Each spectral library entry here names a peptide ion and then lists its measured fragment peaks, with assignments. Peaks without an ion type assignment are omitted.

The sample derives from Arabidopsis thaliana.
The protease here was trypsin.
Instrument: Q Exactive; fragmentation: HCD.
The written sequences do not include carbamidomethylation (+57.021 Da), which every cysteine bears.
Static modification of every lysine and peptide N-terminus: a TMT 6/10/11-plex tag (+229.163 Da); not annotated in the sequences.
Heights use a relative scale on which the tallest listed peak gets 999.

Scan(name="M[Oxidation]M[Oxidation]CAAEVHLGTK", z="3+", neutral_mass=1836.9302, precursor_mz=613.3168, mz_array=[110.07,230.17,350.22,376.28,383.74,392.75,442.28,477.32,534.34,591.98,596.26,647.43,755.30,762.35,784.49,826.34,883.55,891.39,955.39,990.46,1054.45], intensity_array=[779,231,38,140,54,224,47,112,999,169,53,717,49,93,182,73,36,328,253,290,211], assignment=["imm. H","whole tag","internal VHL","y1","y5-H2O²⁺","y5²⁺","y6²⁺","y2","y3","prec-CH4SO³⁺","b8²⁺","y4","b4","b5-CH4SO","y5","b5","y6","b6-CH4SO","b6","b7-CH4SO","b7"])
Assignment confidence: high, 99%

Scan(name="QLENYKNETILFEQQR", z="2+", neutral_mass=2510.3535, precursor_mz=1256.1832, mz_array=[158.09,175.12,230.17,286.15,303.18,330.23,358.23,414.21,431.23,443.31,471.31,560.28,572.35,600.36,690.31,707.35,714.40,739.40,789.93,803.40,817.94,820.43,837.94,846.47,849.46,877.46,894.49,899.49,903.01,933.51,947.98,956.51,968.03,976.54,977.04,1021.01,1021.52,1034.56,1041.07,1077.57,1105.08,1160.59,1163.60,1169.13,1247.18,1247.65,1260.60,1277.65,1348.74,1449.80,1477.81], intensity_array=[28,238,419,44,51,142,419,35,256,45,155,100,35,261,36,170,218,48,150,29,61,219,34,134,77,149,42,104,170,109,37,168,26,62,85,50,73,239,122,158,53,27,101,97,249,999,46,175,68,27,81], assignment=["y1-NH3","y1","whole tag","y2-NH3","y2","a1","b1","y3-NH3","y3","a2","b2","y4","a3","b3","y5-NH3","y5","b4","b8²⁺","b9²⁺","y6-NH3","y11²⁺","y6","b10-NH3²⁺","b10²⁺","a5","b5","b11-NH3²⁺","y12²⁺","b11²⁺","y7","y13-NH3²⁺","y13²⁺","b12-NH3²⁺","b12²⁺","b12²⁺ M+1","y14²⁺","y14²⁺ M+1","y8","b13²⁺","y15²⁺","b14²⁺","b15-NH3²⁺","y9","b15²⁺","prec-H2O²⁺","prec-NH3²⁺","y10-NH3","y10","b7","a8","b8"])
Assignment confidence: high, 99%

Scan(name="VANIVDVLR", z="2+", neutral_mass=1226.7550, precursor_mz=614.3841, mz_array=[157.11,158.09,175.12,176.12,185.16,186.09,187.11,213.16,215.10,230.17,271.18,288.20,299.17,301.24,328.19,329.24,370.24,372.28,387.27,398.24,400.28,485.27,486.32,502.29,514.32,584.34,599.41,601.37,605.37,605.88,627.40,714.45,726.47,811.46,824.46,828.49,841.50,899.53,912.57,940.57,1053.64], intensity_array=[16,61,479,33,31,24,21,31,52,421,141,47,29,194,24,249,43,16,738,18,113,36,15,38,229,17,83,70,56,79,306,68,136,41,29,89,999,429,21,212,115], assignment=["y1-H2O","y1-NH3","y1","y1 M+1","internal IV-CO","internal AN","internal VD-CO","internal IV","internal VD","whole tag","y2-NH3","y2","internal ANI","a1","internal IVD","b1","y3-NH3","a2","y3","internal ANIV","b2","y4-NH3","a3","y4","b3","y5-NH3","a4","y5","prec-H2O²⁺","prec-NH3²⁺","b4","y6","b5","y7-NH3","b6-NH3","y7","b6","y8","a7","b7","b8"])
Assignment confidence: high, 99%

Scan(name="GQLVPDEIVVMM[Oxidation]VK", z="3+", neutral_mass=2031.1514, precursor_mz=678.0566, mz_array=[230.17,342.13,376.27,415.25,455.21,475.34,528.34,558.38,622.38,627.40,689.42,753.41,788.49,968.52,1081.61,1180.68], intensity_array=[360,316,999,56,75,267,198,157,141,622,201,169,127,517,211,72], assignment=["whole tag","internal PDE","y1","b2","internal PDEI","y2","b3","y3-CH4SO","y3","b4","y4-CH4SO","y4","y5-CH4SO","b7","b8","b9"])
Assignment confidence: fairly high, 95%

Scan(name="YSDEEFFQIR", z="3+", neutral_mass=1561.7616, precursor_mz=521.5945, mz_array=[102.05,120.08,158.09,175.12,230.17,271.18,276.13,288.20,365.24,393.23,398.25,399.23,416.26,423.20,462.25,480.26,546.31,563.33,595.29,696.34,710.40,724.33,821.43,825.38,835.36,839.44,853.38,1000.44], intensity_array=[61,999,109,253,256,75,105,190,148,136,37,111,401,39,71,124,63,855,919,168,547,662,57,219,46,117,626,94], assignment=["imm. E","imm. F","y1-NH3","y1","whole tag","y2-NH3","internal FQ","y2","a1","b1","y3-H2O","y3-NH3","y3","internal FFQ","b2-H2O","b2","y4-NH3","y4","b3","a4","y5","b4","y6-H2O","a5","b5-H2O","y6","b5","b6"])
Assignment confidence: high, 99%

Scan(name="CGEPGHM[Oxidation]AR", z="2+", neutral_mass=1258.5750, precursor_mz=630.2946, mz_array=[110.07,175.12,230.17,246.16,362.21,390.20,434.20,447.22,548.27,576.26,598.30,620.33,621.78,684.32,730.34,806.39,839.40,867.40], intensity_array=[24,37,42,16,18,27,50,13,36,129,999,92,17,24,44,28,111,24], assignment=["imm. H","y1","whole tag","y2","a1","b1","b6²⁺","b2","a3","b3","prec-CH4SO²⁺","y6-CH4SO","prec-NH3²⁺","y6","b5","y8-CH4SO","a6","b6"])
Assignment confidence: high, 99%